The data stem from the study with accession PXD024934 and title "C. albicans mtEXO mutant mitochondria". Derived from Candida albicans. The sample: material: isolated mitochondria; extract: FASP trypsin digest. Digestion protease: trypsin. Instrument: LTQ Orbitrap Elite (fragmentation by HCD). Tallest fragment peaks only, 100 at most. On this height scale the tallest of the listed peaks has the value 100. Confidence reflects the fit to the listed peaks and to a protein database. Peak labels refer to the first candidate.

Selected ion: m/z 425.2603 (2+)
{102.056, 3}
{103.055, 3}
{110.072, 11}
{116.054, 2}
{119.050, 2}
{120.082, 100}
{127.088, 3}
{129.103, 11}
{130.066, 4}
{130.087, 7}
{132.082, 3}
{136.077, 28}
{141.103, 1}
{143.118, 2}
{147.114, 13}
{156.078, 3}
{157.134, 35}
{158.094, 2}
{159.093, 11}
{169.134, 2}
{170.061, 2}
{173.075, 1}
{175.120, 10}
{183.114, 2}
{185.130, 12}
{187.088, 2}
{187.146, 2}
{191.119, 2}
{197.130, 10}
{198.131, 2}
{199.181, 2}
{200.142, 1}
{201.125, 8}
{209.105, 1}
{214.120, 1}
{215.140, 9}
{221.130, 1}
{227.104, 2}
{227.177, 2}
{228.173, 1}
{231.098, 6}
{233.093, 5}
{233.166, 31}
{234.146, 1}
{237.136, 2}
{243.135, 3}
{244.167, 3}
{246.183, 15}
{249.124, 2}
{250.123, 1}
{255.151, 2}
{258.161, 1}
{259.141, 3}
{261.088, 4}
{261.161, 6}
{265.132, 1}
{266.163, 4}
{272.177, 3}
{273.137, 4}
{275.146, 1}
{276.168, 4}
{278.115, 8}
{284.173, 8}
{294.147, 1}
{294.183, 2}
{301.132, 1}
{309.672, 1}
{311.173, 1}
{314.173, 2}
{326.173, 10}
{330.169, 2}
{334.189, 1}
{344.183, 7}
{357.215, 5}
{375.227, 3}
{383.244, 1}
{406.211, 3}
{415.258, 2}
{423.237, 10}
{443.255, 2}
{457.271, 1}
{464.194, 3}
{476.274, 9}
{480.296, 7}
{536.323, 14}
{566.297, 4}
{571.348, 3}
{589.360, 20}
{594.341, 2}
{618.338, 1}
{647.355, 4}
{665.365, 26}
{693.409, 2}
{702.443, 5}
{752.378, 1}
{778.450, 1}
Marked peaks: y1 +K (147.114) | y2 +V (246.183) | y3 +E (375.227) | y4 +T (476.274) | y5 +L (589.360) | y6 +L (702.443) | b2 +FL (261.161) | y1-18 (129.103) | y1-17 (130.087) | y2-18 (228.173) | y3-18 (357.215) | y5-18 (571.348) | a2 (233.166) | int LTE-18 (326.173) | int TEV (330.169) | int LTE (344.183) | int LTEV (443.255) | int LLTE (457.271) | E immonium (102.056) | F immonium (120.082)
Hits: {"FLLTEVK": "99%"}
Chemical formula: C41H68N8O11; Mass error: +6.2 ppm; Share of listed intensity explained: 43%; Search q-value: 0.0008; Taxon: Candida albicans
Likely also present: YNWIVNPVHK (3+), giving b2 (278.115) | y2 (284.173) | y3 (383.244) | b3 (464.194) | y4 (480.296) | y5 (594.341) | y6 (693.409)